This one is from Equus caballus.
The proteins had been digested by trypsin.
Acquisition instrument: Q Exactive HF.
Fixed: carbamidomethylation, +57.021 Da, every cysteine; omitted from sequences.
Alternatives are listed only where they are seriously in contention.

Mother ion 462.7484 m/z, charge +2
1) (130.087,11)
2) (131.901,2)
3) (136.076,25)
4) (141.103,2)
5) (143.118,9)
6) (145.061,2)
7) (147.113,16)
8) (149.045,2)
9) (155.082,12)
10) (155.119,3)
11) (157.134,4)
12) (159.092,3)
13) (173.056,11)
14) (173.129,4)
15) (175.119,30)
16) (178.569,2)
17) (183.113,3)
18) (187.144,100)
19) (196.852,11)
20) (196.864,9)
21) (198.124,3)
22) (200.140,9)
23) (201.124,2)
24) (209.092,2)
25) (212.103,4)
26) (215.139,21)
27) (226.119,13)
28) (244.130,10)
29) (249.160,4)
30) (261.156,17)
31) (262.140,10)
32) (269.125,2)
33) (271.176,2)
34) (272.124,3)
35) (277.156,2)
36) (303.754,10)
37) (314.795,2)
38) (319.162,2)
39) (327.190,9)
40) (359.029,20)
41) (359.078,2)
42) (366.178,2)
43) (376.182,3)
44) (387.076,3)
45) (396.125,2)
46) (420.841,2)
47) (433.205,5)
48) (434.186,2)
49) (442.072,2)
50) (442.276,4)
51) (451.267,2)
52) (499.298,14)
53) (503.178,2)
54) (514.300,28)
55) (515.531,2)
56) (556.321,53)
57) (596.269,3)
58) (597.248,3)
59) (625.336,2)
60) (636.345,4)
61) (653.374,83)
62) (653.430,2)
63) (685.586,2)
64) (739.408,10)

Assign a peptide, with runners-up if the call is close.
DGVPGGPGIR, 99%

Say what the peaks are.
a2+ at 145.061; b2+ at 173.056; y1+ at 175.119; internal-PGG at 212.103; a3+ at 244.130; internal-GGPG at 269.125; y2-NH3+ at 271.176; b3+ at 272.124; y7++ at 327.190; internal-PGGPG at 366.178; y4+ at 442.276; y5+ at 499.298; y6+ at 556.321; y7-NH3+ at 636.345; y7+ at 653.374

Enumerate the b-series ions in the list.
b2 and b3.

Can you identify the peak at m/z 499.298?
Peak m/z 499.298 -> y5+: the last 5 residues (GPGIR), charge 1+.

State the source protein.
Collagen type III alpha 1 chain (COL3A1, A0A9L0T3T3), residues 524 to 533.